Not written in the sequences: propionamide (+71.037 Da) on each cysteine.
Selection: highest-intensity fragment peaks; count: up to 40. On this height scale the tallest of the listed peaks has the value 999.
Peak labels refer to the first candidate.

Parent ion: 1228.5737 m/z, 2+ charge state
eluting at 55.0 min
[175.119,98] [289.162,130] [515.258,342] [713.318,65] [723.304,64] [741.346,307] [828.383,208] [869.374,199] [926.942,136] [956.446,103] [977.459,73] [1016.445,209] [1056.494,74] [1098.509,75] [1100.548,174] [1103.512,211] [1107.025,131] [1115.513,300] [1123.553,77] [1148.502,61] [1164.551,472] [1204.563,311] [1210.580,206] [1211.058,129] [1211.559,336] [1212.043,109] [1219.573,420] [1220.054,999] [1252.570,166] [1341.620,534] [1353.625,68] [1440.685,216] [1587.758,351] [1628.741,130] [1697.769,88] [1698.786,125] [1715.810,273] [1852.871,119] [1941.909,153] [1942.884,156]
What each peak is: y1 175.119, y2 289.162, y4 515.258, b7-H2O 723.304, y6 741.346, y7 828.383, b8 869.374, y15++ 926.942, y8 956.446, y16++ 977.459, b9 1016.445, y18++ 1056.494, y19-NH3++ 1098.509, y9 1103.512, y19++ 1107.025, b10 1115.513, y10 1204.563, prec-H2O++ 1219.573, prec-NH3++ 1220.054, b11 1252.570, y11 1341.620, b12 1353.625, y12 1440.685, y13 1587.758, b14 1628.741, b15-H2O 1697.769, y14-NH3 1698.786, y15 1852.871
Proposed peptide: NETSATHQFVHTFQSPEPENR
Certainty: 99%
Competing matches: none
Mods: none
Monoisotopic mass: 2455.1153 Da
Share of listed intensity explained: 74%
Bond coverage: 15 of 20
Protein: G-protein coupled receptor-associated protein LMBRD2 (LMBRD2, Q68DH5)
Position in protein: 343-363
Species: Homo sapiens
Neutral mass: 2455.133 Da
Stretches of unproven order: N1-E2, S4-A5, H7-Q8, P16-E17, P18-E19

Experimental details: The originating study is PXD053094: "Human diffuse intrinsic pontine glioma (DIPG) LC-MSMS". The sample was taken from Homo sapiens. Whole-cell lysates of DIPG cells immunoprecipitated with anti-Flag affinity gel, eluates run on SDS-PAGE, Coomassie-stained bands excised, in-gel digested and analysed by LC-MS/MS on a Q Exactive HF; database search against human UniProt at 1% FDR. Sample conditions: material: anti-Flag immunoprecipitate from whole-cell lysate; extract: Flag affinity pull-down, SDS-PAGE gel bands. The proteins had been digested by trypsin. The mass spectrometer used was Q Exactive HF, with HCD as the fragmentation method.